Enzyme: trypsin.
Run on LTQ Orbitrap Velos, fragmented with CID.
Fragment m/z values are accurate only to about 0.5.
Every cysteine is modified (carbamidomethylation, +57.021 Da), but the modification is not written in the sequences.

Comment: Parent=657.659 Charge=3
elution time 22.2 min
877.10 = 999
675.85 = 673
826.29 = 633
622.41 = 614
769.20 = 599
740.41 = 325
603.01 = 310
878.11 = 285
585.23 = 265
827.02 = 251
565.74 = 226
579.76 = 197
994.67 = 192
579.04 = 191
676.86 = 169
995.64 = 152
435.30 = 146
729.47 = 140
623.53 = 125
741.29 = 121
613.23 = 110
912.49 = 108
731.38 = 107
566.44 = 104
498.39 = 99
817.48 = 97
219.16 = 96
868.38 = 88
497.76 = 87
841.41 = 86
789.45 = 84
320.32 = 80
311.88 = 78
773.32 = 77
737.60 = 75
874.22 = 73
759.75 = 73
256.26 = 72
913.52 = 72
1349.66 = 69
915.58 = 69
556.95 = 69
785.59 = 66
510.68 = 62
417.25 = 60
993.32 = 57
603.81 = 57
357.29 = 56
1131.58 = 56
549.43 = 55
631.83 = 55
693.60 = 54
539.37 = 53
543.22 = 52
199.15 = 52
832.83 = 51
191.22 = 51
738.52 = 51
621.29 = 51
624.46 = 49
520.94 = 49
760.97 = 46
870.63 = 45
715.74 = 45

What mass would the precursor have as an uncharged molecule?
Take the m/z, subtract 1.00728, multiply what remains by 3, and you get 1969.955 Da.

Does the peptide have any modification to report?
Yes, the peptide is modified: a heavy SILAC label on K9 and a heavy SILAC label on R17.

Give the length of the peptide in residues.
A total of 17 residues.

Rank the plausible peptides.
FATDGEGYK(+8)PCDPQVIR(+10)
Chance of being right: 0.99

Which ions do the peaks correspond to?
a2 at 191.22 | y3²⁺ at 199.15 | b2 at 219.16 | b3 at 320.32 | b4-H2O at 417.25 | b4 at 435.30 | y8²⁺ at 497.76 | y9-H2O²⁺ at 556.95 | y9²⁺ at 565.74 | y15³⁺ at 585.23 | b6 at 621.29 | y5 at 622.41 | y5 iso1 at 623.53 | y12-H2O²⁺ at 731.38 | y6 at 737.60 | y12²⁺ at 740.41 | y13²⁺ at 769.20 | y14-H2O²⁺ at 817.48 | y14²⁺ at 826.29 | b8 at 841.41 | y15²⁺ at 877.10 | y16²⁺ at 912.49 | y8 at 994.67 | y8 iso1 at 995.64 | b12 at 1349.66

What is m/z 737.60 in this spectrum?
The peak at m/z 737.60 is assigned to y6, which represents the last 6 residues (DPQVIR), charge 1+.

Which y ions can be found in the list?
y3, y5, y6, y8, y9, y12, y13, y14, y15 and y16.